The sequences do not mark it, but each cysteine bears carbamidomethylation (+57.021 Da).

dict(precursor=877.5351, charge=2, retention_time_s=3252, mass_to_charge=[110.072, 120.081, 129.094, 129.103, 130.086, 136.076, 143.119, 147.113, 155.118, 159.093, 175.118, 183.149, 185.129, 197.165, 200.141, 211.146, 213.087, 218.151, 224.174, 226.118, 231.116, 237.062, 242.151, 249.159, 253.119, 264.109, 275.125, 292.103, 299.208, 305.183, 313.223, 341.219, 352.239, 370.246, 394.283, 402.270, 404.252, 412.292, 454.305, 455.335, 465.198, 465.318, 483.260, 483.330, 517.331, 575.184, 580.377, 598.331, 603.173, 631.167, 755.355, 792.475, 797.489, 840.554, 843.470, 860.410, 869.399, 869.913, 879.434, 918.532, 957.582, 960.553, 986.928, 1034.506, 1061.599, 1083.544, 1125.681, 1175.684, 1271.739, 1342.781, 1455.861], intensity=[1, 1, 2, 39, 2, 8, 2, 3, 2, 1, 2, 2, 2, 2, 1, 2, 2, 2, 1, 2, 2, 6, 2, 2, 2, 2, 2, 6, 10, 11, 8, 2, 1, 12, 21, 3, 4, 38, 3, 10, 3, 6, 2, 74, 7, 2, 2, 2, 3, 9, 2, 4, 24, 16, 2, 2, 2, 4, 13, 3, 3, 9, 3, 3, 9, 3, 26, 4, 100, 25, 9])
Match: K[Acetyl]KLAPITYPQGLALAK
Conf.: leaning
Runners-up: [Acetyl]-KKLAPITYPQGLALAK (doubtful)
Protein match: Ras-related C3 botulinum toxin substrate 2 (RAC2, P15153)
Residues: 132-147
Taxon: Homo sapiens
Marked peaks (top candidate): 1271.739 = y12, 483.330 = b4, 129.103 = y1-18, 412.292 = b3, 1342.781 = y13, 797.489 = y8, 394.283 = b3-18, 455.335 = a4, 299.208 = b2, 1061.599 = y10, 960.553 = y9, 1455.861 = y14, 136.076 = imm Y, 313.223 = y3-18, 465.318 = b4-18, 792.475 = y15(2+), 402.270 = y4, 957.582 = b8, 147.113 = y1, 143.119 = a1, 218.151 = y2, 130.086 = y1-17, 211.146 = int PI, 580.377 = b5, 183.149 = int PI-28, 226.118 = int PQ, 242.151 = int GLA, 185.129 = int LA, 200.141 = y2-18

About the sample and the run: Source organism: Homo sapiens. Fragmented by HCD.